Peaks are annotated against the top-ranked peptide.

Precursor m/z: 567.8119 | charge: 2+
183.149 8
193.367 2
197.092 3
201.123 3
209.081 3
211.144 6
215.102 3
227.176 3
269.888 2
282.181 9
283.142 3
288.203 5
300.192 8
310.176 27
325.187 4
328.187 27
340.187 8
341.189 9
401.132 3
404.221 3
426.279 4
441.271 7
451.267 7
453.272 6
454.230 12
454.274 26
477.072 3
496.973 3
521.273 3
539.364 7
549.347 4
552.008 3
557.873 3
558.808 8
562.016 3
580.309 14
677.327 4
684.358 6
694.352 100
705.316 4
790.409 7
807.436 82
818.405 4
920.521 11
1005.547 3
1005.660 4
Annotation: 288.20 = y2, 451.27 = y3, 580.31 = y4, 694.35 = y5, 807.44 = y6, 404.22 = y6^2, 920.52 = y7, 215.10 = b2, 328.19 = b3, 441.27 = b4, 684.36 = b6, 677.33 = y5-NH3, 790.41 = y6-NH3, 197.09 = b2-H2O, 310.18 = b3-H2O, 300.19 = a3, 558.81 = prec-H2O^2, 201.12 = int(SL), 227.18 = int(LL)
Best hit: (fo)-VSLLNEYIR, moderate, 80%; alternatively VS(fo)LLNEYIR, very weak, 5%
Precursor neutral mass: 1133.609 Da

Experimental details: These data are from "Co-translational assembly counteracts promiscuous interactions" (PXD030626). Biological source: Saccharomyces cerevisiae. Recorded for this sample: material: affinity pull-down eluate. The digestion used trypsin. The experiment used Orbitrap Fusion Lumos as its mass spectrometer. The peak lists were processed by MaxQuant, which moves fragments of known charge to their 1+ m/z.